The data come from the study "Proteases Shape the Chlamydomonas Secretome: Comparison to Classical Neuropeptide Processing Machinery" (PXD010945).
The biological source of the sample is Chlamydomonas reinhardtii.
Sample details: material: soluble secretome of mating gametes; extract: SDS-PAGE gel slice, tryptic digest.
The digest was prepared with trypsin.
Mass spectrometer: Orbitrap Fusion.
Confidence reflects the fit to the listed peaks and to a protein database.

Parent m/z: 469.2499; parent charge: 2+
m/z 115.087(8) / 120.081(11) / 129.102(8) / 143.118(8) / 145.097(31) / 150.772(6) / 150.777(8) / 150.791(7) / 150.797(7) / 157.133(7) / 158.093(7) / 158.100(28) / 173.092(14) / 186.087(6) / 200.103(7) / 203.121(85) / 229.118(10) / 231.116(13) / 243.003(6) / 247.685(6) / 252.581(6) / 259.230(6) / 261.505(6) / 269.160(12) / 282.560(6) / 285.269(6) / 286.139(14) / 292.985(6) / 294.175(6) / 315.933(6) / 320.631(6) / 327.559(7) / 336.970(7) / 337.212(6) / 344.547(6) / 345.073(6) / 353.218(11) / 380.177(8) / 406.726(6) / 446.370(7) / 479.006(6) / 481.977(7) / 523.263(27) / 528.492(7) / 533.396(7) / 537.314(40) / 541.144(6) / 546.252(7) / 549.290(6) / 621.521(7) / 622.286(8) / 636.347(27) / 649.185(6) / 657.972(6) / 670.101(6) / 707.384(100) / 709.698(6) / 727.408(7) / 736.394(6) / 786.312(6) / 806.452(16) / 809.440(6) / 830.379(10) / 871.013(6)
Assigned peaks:
y4 523.263
y5 +I 636.347
y6 +A 707.384
y7 +V 806.452
b2 +MV 231.116
y1-17 158.093
a2 203.121
Sequence: MVAIANYR (99%)
Mods: none; Chemical formula: C41H68N12O11S; Calculated mass: 936.4851 Da; Precursor error: +0.1 ppm; Intensity explained: 36%; Bonds covered: 4 of 7; Precursor neutral mass: 936.485 Da; Stretches of unproven order: A5-R8